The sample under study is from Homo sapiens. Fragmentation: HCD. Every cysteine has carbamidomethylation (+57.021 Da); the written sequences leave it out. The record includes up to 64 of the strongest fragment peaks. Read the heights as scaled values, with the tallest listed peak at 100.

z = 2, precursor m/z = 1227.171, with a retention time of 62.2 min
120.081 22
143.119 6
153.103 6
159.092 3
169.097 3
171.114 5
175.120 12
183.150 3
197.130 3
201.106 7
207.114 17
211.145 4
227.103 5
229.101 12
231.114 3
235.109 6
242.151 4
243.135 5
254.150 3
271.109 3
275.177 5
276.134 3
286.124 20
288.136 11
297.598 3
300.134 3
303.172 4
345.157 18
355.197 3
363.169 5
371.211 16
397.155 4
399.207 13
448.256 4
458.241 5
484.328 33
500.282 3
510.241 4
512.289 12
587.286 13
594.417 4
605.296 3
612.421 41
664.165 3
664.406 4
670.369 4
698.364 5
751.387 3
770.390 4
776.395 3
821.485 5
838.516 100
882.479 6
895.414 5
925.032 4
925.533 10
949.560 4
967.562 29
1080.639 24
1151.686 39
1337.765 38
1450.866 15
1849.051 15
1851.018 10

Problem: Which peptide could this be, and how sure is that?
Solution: SFAGLEPMGLLWALEPEKPLVR
Confidence: 0.99
Next best: none found

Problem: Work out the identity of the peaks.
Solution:
imm. F 120.081
internal GL-28 143.119
imm. W 159.092
internal GL 171.114
y1 175.120
internal PL-28 183.150
internal PM-28 201.106
a2 207.114
internal PL 211.145
internal EP 227.103
internal PM 229.101
b2 235.109
internal AGL 242.151
internal LE 243.135
internal FAG 276.134
internal PMG 286.124
b3-18 288.136
b4-18 345.157
internal PEK 355.197
b4 363.169
internal LWA 371.211
internal PMGL 399.207
b5-18 458.241
y4 484.328
b6-18 587.286
b6 605.296
y5 612.421
internal PEKPLV 664.406
y7-17 821.485
y7 838.516
y16^2+ 925.032
y8-18 949.560
y8 967.562
y9 1080.639
y10 1151.686
y11 1337.765
y16 1849.051

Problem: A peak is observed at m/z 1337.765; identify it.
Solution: The peak at m/z 1337.765 comes from y11, that is, the last 11 residues (WALEPEKPLVR), charge 1+.

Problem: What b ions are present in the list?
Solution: b2, b4 and b6.